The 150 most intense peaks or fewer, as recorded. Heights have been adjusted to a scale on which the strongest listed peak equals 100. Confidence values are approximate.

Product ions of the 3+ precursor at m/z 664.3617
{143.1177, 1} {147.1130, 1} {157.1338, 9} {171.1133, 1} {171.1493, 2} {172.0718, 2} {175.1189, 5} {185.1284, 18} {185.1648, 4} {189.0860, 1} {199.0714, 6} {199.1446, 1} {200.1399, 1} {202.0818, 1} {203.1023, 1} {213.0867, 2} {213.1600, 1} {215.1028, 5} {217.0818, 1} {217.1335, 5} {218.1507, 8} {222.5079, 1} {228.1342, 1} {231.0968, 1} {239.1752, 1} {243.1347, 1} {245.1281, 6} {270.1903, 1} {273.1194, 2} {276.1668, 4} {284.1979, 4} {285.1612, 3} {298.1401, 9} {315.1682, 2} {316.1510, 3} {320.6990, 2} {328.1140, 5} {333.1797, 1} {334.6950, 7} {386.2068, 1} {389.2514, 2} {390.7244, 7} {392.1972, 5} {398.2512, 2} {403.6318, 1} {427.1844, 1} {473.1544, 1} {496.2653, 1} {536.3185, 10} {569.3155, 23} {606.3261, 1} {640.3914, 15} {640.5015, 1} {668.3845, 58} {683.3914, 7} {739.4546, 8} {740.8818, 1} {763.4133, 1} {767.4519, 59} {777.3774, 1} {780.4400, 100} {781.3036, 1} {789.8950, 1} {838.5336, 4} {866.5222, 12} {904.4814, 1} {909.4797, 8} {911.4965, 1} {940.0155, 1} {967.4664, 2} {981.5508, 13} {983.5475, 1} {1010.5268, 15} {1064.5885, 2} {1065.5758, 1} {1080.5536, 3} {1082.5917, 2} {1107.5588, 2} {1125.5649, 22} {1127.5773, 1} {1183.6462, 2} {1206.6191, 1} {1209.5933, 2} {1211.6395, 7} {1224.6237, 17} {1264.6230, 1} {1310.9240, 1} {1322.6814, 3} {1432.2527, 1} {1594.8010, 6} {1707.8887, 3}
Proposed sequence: RLQGNVVVDTEPFFLTR (99%)
Modifications: none | Molecular formula: C90H143N25O26 | Calculated mass: 1990.0636 Da | Protein: Putative creatinase (pepQ, A0A060HJK0) | Organism: Nitrososphaera viennensis | Precursor neutral mass: 1990.063 Da | Residues whose order the peaks leave open: R1-L2, G4-N5
Interpreted peaks:
780.4400: y6
767.4519: b7
668.3845: b6
569.3155: b5
1125.5649: y9
1224.6237: y10
640.3914: a6
1010.5268: y8
981.5508: b9
866.5222: b8
536.3185: y4
298.1401: internal VDT-H2O
909.4797: y7
739.4546: a7
390.7244: y6++
1211.6395: b11
334.6950: b6++
683.3914: y5
199.0714: internal DT-H2O
245.1281: internal PF
175.1189: y1
217.1335: internal PF-CO
392.1972: internal PFF
215.1028: internal VD
276.1668: y2
285.1612: b5++
316.1510: internal VDT
1183.6462: a11
389.2514: y3
213.0867: internal TE-H2O
171.1493: internal VV-CO
398.2512: b3
1064.5885: b10-H2O
1082.5917: b10
1107.5588: y9-H2O
172.0718: internal GN
763.4133: y6-NH3
1206.6191: y10-H2O
1065.5758: b10-NH3
199.1446: internal VV
231.0968: internal TE
270.1903: b2
217.0818: internal DT
189.0860: internal DT-CO
606.3261: b11++
203.1023: internal TE-CO

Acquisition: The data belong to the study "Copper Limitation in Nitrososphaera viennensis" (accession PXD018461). Sample species: Nitrososphaera viennensis EN76. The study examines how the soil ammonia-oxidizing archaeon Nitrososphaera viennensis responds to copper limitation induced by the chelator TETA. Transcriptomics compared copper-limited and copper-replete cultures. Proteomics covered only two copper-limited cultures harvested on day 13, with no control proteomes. Conditions of this sample: strain: EN76; material: cells; treatment: copper limitation (TETA chelator); time: 13 days; extract: TRIzol protein extract. Proteolysis: trypsin. Spectra from Q Exactive Plus. Multiply charged fragments may be listed at their singly charged m/z, since the data were charge-deconvoluted.